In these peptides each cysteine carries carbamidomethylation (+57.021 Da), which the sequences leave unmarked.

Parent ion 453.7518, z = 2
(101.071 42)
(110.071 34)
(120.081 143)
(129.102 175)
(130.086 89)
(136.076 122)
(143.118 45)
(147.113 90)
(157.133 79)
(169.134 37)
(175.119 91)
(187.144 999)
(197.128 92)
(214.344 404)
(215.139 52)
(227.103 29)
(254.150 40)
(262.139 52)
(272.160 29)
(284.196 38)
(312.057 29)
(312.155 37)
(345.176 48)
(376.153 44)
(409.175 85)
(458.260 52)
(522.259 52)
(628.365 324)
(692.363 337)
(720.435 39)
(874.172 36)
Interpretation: TLGILM[Oxidation]DK, 99%
Modifications: oxidation on M6
Explained intensity: 69%
Precursor neutral mass: 905.489 Da
Stretches of unproven order: T1-L2
Peaks accounted for: 147.113: y1, 262.139: y2, 409.175: y3, 522.259: y4, 692.363: y6, 215.139: b2, 272.160: b3, 129.102: y1-H2O, 130.086: y1-NH3, 345.176: y3-CH4SO, 458.260: y4-CH4SO, 628.365: y6-CH4SO, 197.128: b2-H2O, 254.150: b3-H2O, 187.144: a2, 284.196: internal LGI, 376.153: internal LM[Oxidation]D

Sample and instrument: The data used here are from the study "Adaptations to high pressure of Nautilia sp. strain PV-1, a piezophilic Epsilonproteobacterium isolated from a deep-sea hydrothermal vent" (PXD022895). Taxon: Nautilia sp. PV-1. Conditions of this sample: strain: PV-1; material: cells; genome: NZ_CP026530. The protease here was trypsin. The data come from Q Exactive HF.